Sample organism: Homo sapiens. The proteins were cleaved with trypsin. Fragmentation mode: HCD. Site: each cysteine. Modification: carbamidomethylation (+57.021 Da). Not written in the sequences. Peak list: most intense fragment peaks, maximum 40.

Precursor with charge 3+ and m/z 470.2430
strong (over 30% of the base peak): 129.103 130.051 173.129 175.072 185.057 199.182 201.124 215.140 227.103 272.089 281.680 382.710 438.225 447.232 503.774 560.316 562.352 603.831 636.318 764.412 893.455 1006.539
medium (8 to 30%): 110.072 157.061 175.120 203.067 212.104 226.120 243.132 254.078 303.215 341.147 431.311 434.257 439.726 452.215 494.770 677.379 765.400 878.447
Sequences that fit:
  DSSLLESDMKRK: 99%
PTMs: none; Elemental formula: C57H101N17O22S; Calculated monoisotopic mass: 1407.7028 Da; Explained intensity: 69%; Backbone bonds with an ion: 9 of 11; Source protein: Nuclear valosin-containing protein-like (NVL, O15381); Precursor neutral mass: 1407.707 Da
Assignments: y2 (303.215), y3 (431.311), y4 (562.352), y4(2+) (281.680), y5 (677.379), y6 (764.412), y6(2+) (382.710), y7 (893.455), y7(2+) (447.232), y8 (1006.539), y8(2+) (503.774), y9(2+) (560.316), y10(2+) (603.831), b2 (203.067), y1-H2O (129.103), y7-H2O(2+) (438.225), y8-H2O(2+) (494.770), b2-H2O (185.057), b3-H2O (272.089), a2 (175.072), internal SL-CO (173.129), internal SL (201.124)